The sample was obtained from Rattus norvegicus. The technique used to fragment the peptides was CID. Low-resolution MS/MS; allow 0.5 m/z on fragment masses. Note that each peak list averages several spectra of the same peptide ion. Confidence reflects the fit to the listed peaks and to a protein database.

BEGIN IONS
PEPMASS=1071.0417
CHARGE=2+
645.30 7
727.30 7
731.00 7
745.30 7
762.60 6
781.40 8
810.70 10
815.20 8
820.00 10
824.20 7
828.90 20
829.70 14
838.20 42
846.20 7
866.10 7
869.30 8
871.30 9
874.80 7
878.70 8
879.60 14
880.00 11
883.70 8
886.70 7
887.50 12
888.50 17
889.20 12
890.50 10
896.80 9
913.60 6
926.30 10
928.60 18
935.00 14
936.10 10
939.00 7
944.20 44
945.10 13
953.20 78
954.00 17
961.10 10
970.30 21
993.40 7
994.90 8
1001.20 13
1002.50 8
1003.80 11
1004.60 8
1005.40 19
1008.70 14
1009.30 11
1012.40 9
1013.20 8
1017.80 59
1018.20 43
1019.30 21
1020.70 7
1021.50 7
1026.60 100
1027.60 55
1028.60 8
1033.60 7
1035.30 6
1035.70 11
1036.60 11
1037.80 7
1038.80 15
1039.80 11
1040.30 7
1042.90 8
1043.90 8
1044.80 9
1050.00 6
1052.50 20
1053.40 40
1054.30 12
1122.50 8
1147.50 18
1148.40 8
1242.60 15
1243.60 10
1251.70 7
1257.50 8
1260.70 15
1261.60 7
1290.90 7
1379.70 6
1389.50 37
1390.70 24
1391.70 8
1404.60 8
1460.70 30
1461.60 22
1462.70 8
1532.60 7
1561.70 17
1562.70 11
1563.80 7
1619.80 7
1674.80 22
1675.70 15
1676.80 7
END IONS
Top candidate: VGEFSGANKEKLEATITEFA
Assignment confidence: 99%
Alternative assignments: none
PTMs: none | Monoisotopic mass: 2140.0688 Da | Matched intensity: 36% | Source protein: Thioredoxin (Txn, P11232) | Residues: 86-105 | Organism: Rattus norvegicus
Labelled peaks:
745.30: b8-NH3
838.20: b16(2+)
890.50: b9
928.60: y17(2+)
953.20: b18(2+)
1002.50: b10-NH3
1021.50: y19(2+)
1026.60: b19(2+)
1122.50: y10
1147.50: b11
1148.40: b11 iso1
1242.60: b12-H2O
1251.70: y11
1260.70: b12
1261.60: b12 iso1
1379.70: y12
1389.50: b13
1390.70: b13 iso1
1460.70: b14
1461.60: b14 iso1
1561.70: b15
1562.70: b15 iso1
1674.80: b16
1675.70: b16 iso1